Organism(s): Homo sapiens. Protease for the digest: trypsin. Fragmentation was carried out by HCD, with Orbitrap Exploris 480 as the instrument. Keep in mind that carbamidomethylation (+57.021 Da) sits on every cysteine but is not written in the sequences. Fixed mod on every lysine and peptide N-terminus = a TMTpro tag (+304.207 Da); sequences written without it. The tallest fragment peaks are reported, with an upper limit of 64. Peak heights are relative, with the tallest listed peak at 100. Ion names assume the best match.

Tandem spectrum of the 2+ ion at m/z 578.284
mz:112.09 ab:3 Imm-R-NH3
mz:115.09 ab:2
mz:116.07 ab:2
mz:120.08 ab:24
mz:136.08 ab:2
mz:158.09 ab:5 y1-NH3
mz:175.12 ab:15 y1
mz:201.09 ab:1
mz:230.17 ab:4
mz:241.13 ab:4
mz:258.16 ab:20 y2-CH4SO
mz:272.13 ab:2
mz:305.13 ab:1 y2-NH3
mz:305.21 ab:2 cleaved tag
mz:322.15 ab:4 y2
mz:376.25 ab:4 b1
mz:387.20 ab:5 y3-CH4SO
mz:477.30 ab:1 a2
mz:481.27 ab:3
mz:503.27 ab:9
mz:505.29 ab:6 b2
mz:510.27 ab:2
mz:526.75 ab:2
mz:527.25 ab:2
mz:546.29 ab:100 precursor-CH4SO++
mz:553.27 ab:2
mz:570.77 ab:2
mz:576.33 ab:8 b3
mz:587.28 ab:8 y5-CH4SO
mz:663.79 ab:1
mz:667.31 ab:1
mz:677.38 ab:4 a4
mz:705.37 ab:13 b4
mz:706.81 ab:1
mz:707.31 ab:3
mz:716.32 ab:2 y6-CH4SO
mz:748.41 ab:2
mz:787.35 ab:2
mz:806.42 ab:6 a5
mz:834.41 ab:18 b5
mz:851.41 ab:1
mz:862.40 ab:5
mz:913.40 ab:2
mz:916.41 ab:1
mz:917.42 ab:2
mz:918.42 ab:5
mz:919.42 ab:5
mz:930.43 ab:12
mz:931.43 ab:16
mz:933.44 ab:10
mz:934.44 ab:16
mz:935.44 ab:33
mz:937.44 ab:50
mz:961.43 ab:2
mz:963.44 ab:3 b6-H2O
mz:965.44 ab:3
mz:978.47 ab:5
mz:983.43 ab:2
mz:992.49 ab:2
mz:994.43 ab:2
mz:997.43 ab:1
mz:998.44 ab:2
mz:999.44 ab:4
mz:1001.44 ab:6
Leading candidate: AEAEEM(ox)R
Est. probability: 99%
Other contenders: none in contention
Calculated mass: 1154.5562 Da; Intensity explained: 47%; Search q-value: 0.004; Observed mass: 1154.553 Da; Order taken from the database: none